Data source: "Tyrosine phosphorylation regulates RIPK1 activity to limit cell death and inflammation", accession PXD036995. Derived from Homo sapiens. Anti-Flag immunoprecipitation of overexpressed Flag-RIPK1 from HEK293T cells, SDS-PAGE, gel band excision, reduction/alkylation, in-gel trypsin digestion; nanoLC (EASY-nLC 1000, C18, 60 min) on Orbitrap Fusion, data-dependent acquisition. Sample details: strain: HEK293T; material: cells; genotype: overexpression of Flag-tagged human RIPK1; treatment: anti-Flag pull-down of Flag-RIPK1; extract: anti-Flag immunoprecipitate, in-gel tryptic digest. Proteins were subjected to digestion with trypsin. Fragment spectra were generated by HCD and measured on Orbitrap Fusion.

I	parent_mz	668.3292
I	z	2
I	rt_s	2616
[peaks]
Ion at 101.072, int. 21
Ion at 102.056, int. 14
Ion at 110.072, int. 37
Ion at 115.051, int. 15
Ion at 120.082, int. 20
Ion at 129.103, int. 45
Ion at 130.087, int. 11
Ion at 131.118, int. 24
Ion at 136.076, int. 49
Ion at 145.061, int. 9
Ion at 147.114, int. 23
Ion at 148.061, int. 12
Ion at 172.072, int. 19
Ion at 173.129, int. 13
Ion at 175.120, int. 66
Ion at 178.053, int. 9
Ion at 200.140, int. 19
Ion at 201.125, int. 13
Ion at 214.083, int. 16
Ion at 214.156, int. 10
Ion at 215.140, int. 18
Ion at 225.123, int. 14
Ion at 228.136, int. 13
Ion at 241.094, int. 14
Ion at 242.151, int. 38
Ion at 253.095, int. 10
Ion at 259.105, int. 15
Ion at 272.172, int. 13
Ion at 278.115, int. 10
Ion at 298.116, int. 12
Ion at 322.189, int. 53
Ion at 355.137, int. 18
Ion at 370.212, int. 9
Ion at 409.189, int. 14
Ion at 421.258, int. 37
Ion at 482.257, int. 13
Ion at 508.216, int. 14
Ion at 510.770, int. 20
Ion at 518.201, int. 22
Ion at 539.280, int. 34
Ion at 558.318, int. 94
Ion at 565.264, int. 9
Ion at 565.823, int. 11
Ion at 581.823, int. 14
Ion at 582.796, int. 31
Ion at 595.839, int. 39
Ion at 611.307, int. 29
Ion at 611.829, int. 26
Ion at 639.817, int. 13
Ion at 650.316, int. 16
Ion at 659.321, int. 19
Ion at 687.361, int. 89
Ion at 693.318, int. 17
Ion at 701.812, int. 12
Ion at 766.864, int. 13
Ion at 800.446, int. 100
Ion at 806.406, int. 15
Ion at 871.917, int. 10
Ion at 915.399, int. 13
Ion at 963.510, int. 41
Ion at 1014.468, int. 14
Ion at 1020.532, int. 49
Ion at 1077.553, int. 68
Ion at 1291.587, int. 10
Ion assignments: 175.12 y1 | 322.19 y2 | 421.26 y3 | 558.32 y4 | 687.36 y5 | 800.45 y6 | 963.51 y7 | 482.26 y7²⁺ | 1020.53 y8 | 510.77 y8²⁺ | 1077.55 y9 | 539.28 y9²⁺ | 582.80 y10²⁺ | 611.31 y11²⁺ | 639.82 y12²⁺ | 115.05 b2 | 172.07 b3 | 259.11 b4 | 915.40 b10 | 1014.47 b11 | 241.09 b4-H2O | 298.12 b5-H2O | 355.14 b6-H2O | 518.20 b7-H2O | 659.32 parent-H2O²⁺ | 145.06 int. GS | 278.12 int. GGY | 102.06 immonium E | 110.07 immonium H | 120.08 immonium F | 136.08 immonium Y
Hits:
1. GGGSGGYLEHVFR, 99%
Modifications: none | Molecular formula: C59H86N18O18 | Theoretical neutral mass: 1334.6367 Da | Share of listed intensity explained: 65% | Bond coverage: 12 of 12 | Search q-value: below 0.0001 | Protein's organism: Homo sapiens | Neutral mass: 1334.644 Da